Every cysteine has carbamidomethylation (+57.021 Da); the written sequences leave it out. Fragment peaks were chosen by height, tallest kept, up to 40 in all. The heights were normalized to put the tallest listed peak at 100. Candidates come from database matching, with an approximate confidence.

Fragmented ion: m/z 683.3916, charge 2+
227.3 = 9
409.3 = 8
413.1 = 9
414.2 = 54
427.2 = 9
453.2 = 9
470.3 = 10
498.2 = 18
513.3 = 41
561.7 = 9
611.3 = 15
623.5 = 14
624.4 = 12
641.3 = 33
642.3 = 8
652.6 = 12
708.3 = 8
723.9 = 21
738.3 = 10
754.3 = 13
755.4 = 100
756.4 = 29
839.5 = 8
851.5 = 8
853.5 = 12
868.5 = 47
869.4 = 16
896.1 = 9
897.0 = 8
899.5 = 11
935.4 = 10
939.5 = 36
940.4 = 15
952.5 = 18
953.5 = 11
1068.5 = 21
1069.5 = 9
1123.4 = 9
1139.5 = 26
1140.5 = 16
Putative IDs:
1. LLAEALNQVTQR(+10) (confidence 0.99)
Modified residues: a heavy SILAC label on R12
Molecular formula: C52[13C]6H102N14[15N]4O19
Monoisotopic mass: 1364.7651 Da
Mass error: +2.6 ppm
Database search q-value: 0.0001
Protein's organism: Homo sapiens
Neutral mass: 1364.769 Da
Explained peaks: b2 at 227.3; b4-18 at 409.3; y3 at 414.2; b4 at 427.2; y8(2+) or a5 at 470.3; b5 at 498.2; y4 at 513.3; b6 at 611.3; y5 at 641.3; y5 M+1 at 642.3; b7-17 at 708.3; y6-17 at 738.3; y6 at 755.4; y6 M+1 at 756.4; b8 at 853.5; y7 at 868.5; y7 M+1 at 869.4; b9-17 at 935.4; y8 at 939.5; y8 M+1 at 940.4; b9 at 952.5; b9 M+1 at 953.5; y9 at 1068.5; y9 M+1 at 1069.5; y10 at 1139.5; y10 M+1 at 1140.5

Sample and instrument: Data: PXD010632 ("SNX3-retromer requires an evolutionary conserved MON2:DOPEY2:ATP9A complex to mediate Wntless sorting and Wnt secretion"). The sample was sourced from Homo sapiens. Sample details: strain: RPE-1; material: cell lysate; extract: GFP nanotrap immunoprecipitation; silac channels: GFP (light), GFP-SNX3 (medium), GFP-SNX12 (heavy). enzyme=trypsin. MS instrument: LTQ Orbitrap Velos | fragmentation: CID. Fragments were measured at unit resolution, so match them within 0.5 m/z.